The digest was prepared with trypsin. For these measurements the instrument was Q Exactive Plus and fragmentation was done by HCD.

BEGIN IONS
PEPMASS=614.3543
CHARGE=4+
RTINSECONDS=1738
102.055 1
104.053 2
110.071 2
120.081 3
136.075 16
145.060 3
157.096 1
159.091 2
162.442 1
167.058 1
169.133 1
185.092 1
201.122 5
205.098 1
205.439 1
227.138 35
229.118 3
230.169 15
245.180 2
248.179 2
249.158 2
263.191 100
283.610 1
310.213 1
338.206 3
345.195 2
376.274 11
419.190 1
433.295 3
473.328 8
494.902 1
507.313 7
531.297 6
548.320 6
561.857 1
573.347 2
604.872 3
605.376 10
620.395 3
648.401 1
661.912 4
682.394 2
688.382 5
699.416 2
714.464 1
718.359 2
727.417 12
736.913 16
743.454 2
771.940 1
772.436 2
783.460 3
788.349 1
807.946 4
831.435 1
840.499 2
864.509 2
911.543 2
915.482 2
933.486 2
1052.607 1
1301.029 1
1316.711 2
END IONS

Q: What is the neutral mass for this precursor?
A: From (m/z − 1.00728) × 4 we get 2453.388 Da.

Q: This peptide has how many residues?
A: Number of residues: 18.

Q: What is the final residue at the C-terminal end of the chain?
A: Lysine, K.

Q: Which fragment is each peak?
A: 104.053 = imm(M), 159.091 = imm(W), 230.169 = whole tag, 245.180 = y2^2, 310.213 = int PVI, 345.195 = b1, 376.274 = y1, 531.297 = b3, 688.382 = y9^2, 699.416 = a5, 714.464 = y4, 727.417 = b5, 736.913 = y10^2, 772.436 = y11^2, 807.946 = y12^2, 840.499 = b6, 864.509 = y13^2, 911.543 = b7

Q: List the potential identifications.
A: (+229.16)-DSVPVIAAPSMWTRPQIK(+229.16), 99%

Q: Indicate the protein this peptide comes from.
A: Golgi resident protein GCP60 (ACBD3, A0A8V0YUV6), residues 355 to 372.

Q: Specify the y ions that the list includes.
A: y1, y2, y4, y9, y10, y11, y12 and y13.

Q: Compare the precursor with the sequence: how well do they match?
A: m/z calculated: 614.3540. Resulting error: +0.4 ppm.